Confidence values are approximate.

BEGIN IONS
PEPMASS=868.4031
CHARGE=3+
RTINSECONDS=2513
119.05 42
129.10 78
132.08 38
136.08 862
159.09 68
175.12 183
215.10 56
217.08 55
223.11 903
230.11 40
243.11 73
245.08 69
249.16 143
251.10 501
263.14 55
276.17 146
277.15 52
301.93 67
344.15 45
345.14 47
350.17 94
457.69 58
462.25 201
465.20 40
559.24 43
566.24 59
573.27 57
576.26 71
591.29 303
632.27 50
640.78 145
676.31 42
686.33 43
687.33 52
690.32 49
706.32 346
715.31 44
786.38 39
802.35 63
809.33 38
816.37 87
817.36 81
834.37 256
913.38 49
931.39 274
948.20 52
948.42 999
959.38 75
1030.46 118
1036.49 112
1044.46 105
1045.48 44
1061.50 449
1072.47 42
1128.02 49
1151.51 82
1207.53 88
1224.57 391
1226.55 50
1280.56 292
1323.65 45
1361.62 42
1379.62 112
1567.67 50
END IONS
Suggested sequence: SYVDTQDKVDEVYLNQDEWTR
How sure: 0.99
Modifications: none
Molecular formula: C113H167N29O42
Theoretical neutral mass: 2602.1823 Da
Error: +2.0 ppm
Share of listed intensity explained: 86%
Cleavages seen: 17 of 20
Assigned peaks: 136.08 [imm. Y]; 159.09 [imm. W]; 175.12 [y1]; 215.10 [int. VD]; 217.08 [int. DT]; 223.11 [a2]; 230.11 [int. TQ]; 243.11 [int. NQ]; 245.08 [int. DE]; 249.16 [int. YL-CO]; 251.10 [b2]; 263.14 [int. YV]; 276.17 [y2]; 277.15 [int. YL]; 344.15 [int. VDE]; 345.14 [y5-NH3(2+)]; 350.17 [b3]; 462.25 [y3]; 465.20 [b4]; 566.24 [b5]; 573.27 [y4-H2O]; 576.26 [b10(2+)]; 591.29 [y4]; 632.27 [b11-NH3(2+)]; 640.78 [b11(2+)]; 690.32 [b12(2+)]; 706.32 [y5]; 809.33 [b7]; 816.37 [y6-H2O]; 817.36 [y6-NH3]; 834.37 [y6]; 931.39 [y7-NH3]; 948.42 [y7]; 1036.49 [b9]; 1061.50 [y8]; 1151.51 [b10]; 1207.53 [y9-NH3]; 1224.57 [y9]; 1280.56 [b11]; 1361.62 [b12-H2O]; 1379.62 [b12]

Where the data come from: Proteolysis was carried out with trypsin. Spectra from Q Exactive, fragmentation method HCD.